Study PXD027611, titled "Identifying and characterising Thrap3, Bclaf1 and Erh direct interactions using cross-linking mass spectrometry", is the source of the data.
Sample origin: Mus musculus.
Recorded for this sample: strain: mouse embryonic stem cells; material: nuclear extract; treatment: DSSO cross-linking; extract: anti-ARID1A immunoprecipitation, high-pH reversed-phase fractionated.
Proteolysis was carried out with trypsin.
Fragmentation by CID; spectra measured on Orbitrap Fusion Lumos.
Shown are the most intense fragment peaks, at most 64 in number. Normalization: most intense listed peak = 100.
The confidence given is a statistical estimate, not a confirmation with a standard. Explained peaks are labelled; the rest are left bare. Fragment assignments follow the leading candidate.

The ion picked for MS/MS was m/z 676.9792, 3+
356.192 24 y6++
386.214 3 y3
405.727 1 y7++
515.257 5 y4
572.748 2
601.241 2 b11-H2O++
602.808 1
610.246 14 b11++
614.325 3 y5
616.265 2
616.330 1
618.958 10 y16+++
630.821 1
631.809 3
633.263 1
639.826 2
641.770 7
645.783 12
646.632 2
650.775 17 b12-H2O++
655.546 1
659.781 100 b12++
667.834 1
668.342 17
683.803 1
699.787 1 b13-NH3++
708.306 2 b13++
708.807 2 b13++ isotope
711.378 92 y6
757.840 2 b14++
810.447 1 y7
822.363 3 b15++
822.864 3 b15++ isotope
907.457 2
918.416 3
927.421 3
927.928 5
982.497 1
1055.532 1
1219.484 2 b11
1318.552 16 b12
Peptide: SSPSTDHYSQEVPVEPNR
Conf.: high
Alternative assignments: nothing close
Mods: none
Theoretical neutral mass: 2027.9185 Da
Precursor mass error: -1.3 ppm
Explained intensity: 81%
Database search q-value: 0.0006
Species: Mus musculus
Precursor neutral mass: 2027.916 Da